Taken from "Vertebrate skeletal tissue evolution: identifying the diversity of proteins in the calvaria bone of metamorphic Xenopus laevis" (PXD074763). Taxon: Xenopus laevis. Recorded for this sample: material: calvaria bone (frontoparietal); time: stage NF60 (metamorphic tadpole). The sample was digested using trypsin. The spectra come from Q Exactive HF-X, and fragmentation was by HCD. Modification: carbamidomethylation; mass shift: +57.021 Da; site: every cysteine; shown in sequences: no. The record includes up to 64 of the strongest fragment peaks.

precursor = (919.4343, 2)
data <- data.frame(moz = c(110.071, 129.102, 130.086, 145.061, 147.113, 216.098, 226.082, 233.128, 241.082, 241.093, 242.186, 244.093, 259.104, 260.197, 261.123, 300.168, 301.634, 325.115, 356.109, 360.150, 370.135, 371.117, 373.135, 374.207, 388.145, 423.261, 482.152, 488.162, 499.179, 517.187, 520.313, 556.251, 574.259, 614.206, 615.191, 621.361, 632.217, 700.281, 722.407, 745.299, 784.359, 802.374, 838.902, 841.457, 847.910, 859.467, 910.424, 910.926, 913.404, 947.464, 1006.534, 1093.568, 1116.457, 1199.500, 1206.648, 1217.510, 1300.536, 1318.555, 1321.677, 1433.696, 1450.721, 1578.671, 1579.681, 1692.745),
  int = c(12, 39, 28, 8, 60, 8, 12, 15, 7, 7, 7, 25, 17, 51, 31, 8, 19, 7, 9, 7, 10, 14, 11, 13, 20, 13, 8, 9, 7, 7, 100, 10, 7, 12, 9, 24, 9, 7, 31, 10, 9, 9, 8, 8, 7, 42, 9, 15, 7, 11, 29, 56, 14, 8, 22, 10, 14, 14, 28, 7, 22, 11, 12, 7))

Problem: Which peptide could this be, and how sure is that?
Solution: GSNEEDLSFHTTPYIK
Reliability: 0.99

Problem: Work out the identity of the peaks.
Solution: 110.071 H immonium | 129.102 y1-18 | 130.086 y1-17 | 145.061 b2 | 147.113 y1 | 216.098 internal NE-28 | 226.082 internal NE-18 | 233.128 internal PY-28 | 241.093 b3-18 | 242.186 y2-18 | 244.093 internal NE | 259.104 b3 | 260.197 y2 | 261.123 internal PY | 360.150 a4 | 370.135 b4-18 | 371.117 b4-17 | 373.135 internal NEE | 374.207 internal PYI | 388.145 b4 | 423.261 y3 | 488.162 internal NEED | 499.179 b5-18 | 517.187 b5 | 520.313 y4 | 614.206 b6-18 | 615.191 b6-17 | 621.361 y5 | 632.217 b6 | 722.407 y6 | 745.299 b7 | 841.457 y7-18 | 859.467 y7 | 910.424 prec-18^2 | 910.926 prec-17^2 | 1006.534 y8 | 1093.568 y9 | 1116.457 b10 | 1199.500 b11-18 | 1206.648 y10 | 1217.510 b11 | 1300.536 b12-18 | 1318.555 b12 | 1321.677 y11 | 1433.696 y12-17 | 1450.721 y12 | 1578.671 b14 | 1579.681 b14 13C

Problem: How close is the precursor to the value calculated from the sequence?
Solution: Expected m/z 919.4338; deviation +0.6 ppm.